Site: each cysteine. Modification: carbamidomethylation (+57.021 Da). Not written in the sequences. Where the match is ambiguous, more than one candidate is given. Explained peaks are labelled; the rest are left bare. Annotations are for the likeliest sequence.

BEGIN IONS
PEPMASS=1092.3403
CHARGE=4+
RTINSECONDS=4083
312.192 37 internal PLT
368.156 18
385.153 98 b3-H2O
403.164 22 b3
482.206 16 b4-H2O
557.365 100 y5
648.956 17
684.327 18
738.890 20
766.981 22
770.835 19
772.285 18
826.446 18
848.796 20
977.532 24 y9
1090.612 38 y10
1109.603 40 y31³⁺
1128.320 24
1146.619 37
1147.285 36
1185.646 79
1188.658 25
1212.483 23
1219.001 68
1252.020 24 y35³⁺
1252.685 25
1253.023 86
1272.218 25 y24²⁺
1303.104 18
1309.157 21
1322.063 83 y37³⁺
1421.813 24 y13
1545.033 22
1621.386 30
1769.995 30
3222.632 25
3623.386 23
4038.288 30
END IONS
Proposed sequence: EICPLTVVQSPNELDKGIGLVFTSPLHALFIAEGYPLSIK (confidence 60%)
Measured neutral mass: 4365.332 Da

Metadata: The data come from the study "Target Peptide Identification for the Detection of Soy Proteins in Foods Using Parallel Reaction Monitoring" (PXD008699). The biological material was derived from Glycine max. The sample: material: seed (soy ingredient); extract: Tris-HCl urea DTT PVPP buffer, tryptic digest. Protease: trypsin. Spectra were recorded on Q Exactive using HCD fragmentation.